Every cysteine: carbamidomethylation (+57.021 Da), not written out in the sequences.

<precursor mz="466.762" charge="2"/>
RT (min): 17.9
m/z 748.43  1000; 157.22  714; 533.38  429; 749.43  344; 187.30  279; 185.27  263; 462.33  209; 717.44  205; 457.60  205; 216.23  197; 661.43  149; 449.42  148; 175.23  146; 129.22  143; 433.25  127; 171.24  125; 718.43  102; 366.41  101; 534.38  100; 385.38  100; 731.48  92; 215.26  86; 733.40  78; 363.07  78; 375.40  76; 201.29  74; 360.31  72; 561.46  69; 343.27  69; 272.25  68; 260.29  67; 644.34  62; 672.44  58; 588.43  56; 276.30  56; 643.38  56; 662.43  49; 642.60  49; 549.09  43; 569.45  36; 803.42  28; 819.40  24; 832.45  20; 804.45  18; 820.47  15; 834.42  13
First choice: AISQASVTR
Estimated confidence: 99%
Modifications: none; Formula: C38H69N13O14; Calculated mass: 931.5087 Da; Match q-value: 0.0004; Residues the ladder does not order: A1-I2
Fragment ions: 748.43: y7 | 157.22: a2 | 533.38: y5 | 749.43: y7 isotope | 185.27: b2 | 462.33: y4 | 661.43: y6 | 175.23: y1 | 534.38: y5 isotope | 731.48: y7-17 | 375.40: y3 | 272.25: b3 | 644.34: y6-17 | 276.30: y2 | 643.38: y6-18 | 662.43: y6 isotope

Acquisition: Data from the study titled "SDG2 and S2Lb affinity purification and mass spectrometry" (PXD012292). Sample species: Arabidopsis thaliana. The digestion used trypsin. Data were collected on Orbitrap Fusion. Fragment m/z values are accurate only to about 0.5.